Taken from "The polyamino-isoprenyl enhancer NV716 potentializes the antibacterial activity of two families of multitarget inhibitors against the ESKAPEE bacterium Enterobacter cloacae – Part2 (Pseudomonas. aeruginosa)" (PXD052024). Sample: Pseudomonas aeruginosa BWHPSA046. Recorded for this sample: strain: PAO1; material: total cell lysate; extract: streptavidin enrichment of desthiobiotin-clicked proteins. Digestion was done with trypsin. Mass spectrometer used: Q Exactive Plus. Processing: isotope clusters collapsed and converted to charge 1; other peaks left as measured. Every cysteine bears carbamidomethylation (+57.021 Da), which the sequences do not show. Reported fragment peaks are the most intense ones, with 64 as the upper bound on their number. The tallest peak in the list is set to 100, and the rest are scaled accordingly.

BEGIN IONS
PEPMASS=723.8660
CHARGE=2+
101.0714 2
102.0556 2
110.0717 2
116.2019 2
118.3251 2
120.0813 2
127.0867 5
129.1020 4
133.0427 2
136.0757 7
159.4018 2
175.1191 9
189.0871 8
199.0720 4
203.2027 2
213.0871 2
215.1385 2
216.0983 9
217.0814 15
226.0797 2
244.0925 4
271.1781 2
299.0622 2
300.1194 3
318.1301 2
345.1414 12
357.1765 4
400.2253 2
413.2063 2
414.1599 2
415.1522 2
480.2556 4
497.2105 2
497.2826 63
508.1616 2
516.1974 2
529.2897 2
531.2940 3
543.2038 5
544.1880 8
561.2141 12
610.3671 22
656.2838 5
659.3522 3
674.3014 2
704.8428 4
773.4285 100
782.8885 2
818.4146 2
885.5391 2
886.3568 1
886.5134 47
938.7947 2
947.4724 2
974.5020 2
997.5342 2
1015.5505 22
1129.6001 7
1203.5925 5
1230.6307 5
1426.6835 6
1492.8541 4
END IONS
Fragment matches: 102.06 (imm. E), 136.08 (imm. Y), 175.12 (y1), 189.09 (a2), 199.07 (b2-H2O), 216.10 (internal-TN), 217.08 (b2), 226.08 (internal-NE-H2O), 244.09 (internal-NE), 300.12 (b3-H2O), 318.13 (b3), 345.14 (internal-ETN), 357.18 (internal-NEI), 400.23 (y4), 414.16 (b4-H2O), 480.26 (y5-NH3), 497.28 (y5), 543.20 (b5-H2O), 544.19 (b5-NH3), 561.21 (b5), 610.37 (y6), 656.28 (b6-H2O), 674.30 (b6), 773.43 (y7), 886.51 (y8), 1015.55 (y9), 1129.60 (y10)
Hits:
1. SETNEIYIPAGPR: 99%
Mass error: +1.7 ppm | Matched intensity: 81% | Species: Pseudomonas aeruginosa | Order taken from the database: S1-E2, A10-P12